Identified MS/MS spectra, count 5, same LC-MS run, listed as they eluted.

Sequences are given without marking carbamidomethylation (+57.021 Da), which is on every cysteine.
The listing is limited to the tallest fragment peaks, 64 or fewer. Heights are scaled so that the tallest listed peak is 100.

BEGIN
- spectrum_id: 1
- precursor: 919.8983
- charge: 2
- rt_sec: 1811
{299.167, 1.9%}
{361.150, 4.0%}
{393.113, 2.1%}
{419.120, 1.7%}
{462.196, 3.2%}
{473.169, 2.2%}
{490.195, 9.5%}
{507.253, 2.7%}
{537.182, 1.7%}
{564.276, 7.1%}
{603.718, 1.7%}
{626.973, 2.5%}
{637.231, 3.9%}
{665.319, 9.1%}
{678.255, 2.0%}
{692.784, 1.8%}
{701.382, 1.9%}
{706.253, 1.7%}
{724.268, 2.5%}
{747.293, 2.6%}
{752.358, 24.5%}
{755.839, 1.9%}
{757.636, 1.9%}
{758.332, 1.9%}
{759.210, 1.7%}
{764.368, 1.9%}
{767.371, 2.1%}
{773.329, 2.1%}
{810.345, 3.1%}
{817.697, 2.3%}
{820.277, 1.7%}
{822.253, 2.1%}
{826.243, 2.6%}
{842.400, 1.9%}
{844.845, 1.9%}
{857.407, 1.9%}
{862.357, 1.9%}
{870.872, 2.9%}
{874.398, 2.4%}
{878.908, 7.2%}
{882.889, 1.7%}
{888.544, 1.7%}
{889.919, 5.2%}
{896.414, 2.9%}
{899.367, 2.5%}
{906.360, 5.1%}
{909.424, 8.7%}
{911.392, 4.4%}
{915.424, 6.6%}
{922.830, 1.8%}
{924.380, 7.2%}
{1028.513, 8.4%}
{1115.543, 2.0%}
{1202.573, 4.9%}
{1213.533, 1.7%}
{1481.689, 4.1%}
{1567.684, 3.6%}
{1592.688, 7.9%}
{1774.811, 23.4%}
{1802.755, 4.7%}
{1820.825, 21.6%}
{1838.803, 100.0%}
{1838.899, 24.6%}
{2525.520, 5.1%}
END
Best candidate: VM[+15.9949]NEM[+15.9949]SSIYSTGTVCK [confident]
Modified residues: oxidation on M2 and oxidation on M5; Formula: C74H123N19O29S3
Peak assignments:
ion	m/z
y4	507.253
y5	564.276
y6	665.319
y7	752.358
y8	915.424
y9	1028.513
y10	1115.543
y11	1202.573
y14	1592.688
b3	361.150
b4	490.195
b5	637.231
b6	724.268
b8	924.380
b4-NH3	473.169
b6-H2O	706.253
b7-CH4SO	747.293
b8-H2O	906.360
parent-NH3++	911.392
parent	1838.803

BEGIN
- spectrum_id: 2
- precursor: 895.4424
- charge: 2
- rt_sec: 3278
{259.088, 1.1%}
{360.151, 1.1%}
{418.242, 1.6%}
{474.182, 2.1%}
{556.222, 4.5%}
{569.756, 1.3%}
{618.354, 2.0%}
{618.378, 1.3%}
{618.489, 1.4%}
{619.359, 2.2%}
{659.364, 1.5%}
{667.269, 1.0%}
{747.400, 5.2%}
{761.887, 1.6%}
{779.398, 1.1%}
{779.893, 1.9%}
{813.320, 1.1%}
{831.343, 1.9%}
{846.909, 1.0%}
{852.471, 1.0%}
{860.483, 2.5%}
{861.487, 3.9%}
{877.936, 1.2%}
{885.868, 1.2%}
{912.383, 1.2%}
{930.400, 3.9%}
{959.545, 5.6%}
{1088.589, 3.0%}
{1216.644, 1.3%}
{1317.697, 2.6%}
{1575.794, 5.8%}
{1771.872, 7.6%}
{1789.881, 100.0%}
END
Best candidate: VDEETQEVLESLKDR [confident]
Modified residues: none; Formula: C74H124N20O31
Peak assignments:
ion	m/z
y3	418.242
y5	618.354
y6	747.400
y7	860.483
y8	959.545
y9	1088.589
y10	1216.644
y11	1317.697
y11++	659.364
y13	1575.794
b7	831.343
b8	930.400
y13-H2O++	779.398
y13-NH3++	779.893
b5-H2O	556.222
b7-H2O	813.320
b8-H2O	912.383
parent	1789.881

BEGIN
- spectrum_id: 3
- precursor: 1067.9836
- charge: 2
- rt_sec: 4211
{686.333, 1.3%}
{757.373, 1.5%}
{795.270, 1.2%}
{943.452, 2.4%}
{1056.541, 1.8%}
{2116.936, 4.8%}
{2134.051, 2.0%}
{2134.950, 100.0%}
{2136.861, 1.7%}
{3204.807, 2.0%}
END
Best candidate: DAGESGYDNGIIWATWHSR [fairly confident]
Modified residues: none; Formula: C94H131N27O31
Peak assignments:
ion	m/z
y5	686.333
y6	757.373
y7	943.452
y8	1056.541
b8	795.270
parent	2134.950

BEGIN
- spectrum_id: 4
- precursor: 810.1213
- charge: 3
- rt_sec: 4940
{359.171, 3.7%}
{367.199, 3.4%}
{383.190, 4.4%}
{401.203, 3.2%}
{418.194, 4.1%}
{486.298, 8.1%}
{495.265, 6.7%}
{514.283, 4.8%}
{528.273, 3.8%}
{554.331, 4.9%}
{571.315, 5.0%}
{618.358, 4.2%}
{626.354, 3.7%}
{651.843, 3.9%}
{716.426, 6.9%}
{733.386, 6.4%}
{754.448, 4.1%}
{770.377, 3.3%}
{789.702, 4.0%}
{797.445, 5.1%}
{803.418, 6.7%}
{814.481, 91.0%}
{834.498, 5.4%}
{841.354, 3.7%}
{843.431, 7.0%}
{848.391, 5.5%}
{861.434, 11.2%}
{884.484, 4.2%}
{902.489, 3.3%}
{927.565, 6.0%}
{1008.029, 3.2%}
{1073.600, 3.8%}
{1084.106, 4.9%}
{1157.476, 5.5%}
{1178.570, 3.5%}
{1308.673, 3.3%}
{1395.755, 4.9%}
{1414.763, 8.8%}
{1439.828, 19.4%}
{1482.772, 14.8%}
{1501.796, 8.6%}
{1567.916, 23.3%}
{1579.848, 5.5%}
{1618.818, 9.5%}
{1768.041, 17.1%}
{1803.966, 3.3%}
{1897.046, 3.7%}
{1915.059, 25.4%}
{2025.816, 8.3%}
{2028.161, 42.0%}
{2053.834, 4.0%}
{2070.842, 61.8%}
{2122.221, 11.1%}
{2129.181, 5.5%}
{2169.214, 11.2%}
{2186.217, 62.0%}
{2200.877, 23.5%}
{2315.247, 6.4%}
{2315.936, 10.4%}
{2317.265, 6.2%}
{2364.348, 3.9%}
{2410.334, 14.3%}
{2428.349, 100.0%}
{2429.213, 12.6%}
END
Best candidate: LEGTIM[+15.9949]TVKPGASLSLPVLNFPK [confident]
Modified residues: oxidation on M6; Formula: C111H186N26O32S
Peak assignments:
ion	m/z
y5	618.358
y7	814.481
y8	927.565
y14	1439.828
y15	1567.916
y17	1768.041
y18	1915.059
y19	2028.161
y20	2129.181
y21	2186.217
y22	2315.247
b4	401.203
b5	514.283
b8	861.434
b9++	495.265
b14	1414.763
b15	1501.796
y7-NH3	797.445
y18-H2O	1897.046
y21-CH4SO	2122.221
y21-NH3	2169.214
b4-H2O	383.190
b8-H2O	843.431
b21-H2O++	1084.106
parent	2428.349
int. NFP	359.171

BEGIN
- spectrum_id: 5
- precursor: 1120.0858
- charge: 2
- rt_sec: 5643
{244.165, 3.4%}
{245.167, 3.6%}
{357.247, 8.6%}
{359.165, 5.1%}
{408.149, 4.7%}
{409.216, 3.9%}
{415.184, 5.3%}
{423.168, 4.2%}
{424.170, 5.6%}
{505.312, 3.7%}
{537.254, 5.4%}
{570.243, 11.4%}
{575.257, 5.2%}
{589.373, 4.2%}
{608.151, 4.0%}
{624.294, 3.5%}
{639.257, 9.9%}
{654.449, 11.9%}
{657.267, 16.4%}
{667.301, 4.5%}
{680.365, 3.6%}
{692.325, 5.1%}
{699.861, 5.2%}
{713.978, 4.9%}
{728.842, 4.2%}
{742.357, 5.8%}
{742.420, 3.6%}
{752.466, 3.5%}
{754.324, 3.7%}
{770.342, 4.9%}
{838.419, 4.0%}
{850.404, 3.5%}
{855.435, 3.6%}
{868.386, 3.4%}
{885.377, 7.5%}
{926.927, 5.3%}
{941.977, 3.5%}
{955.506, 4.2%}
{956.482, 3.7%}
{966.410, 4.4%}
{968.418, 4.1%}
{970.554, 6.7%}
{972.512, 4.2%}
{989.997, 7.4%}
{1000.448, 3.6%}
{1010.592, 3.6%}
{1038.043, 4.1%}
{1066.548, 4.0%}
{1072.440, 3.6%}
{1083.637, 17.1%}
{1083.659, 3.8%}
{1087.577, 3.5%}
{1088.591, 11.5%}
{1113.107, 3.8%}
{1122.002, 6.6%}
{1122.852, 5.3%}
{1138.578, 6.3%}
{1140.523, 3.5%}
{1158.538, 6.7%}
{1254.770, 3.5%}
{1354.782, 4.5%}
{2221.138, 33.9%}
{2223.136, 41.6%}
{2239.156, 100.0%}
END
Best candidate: FM[+15.9949]QFSLDTGIISDNIAILPK [confident]
Modified residues: oxidation on M2; Formula: C102H163N23O31S; Source protein: Lipocalin/cytosolic fatty-acid binding domain-containing protein (LOC110535402, A0A8K9WMV7)
Peak assignments:
ion	m/z
y2	244.165
y3	357.247
y6	654.449
y9	970.554
y10	1083.637
y13	1354.782
b3	423.168
b5	657.267
b6	770.342
b7	885.377
y19-NH3++	1038.043
b5-H2O	639.257
b8-H2O	968.418
a6	742.357
parent	2239.156

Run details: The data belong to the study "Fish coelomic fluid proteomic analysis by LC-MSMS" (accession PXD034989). The proteins underwent trypsin digestion. These spectra were measured on timsTOF Pro.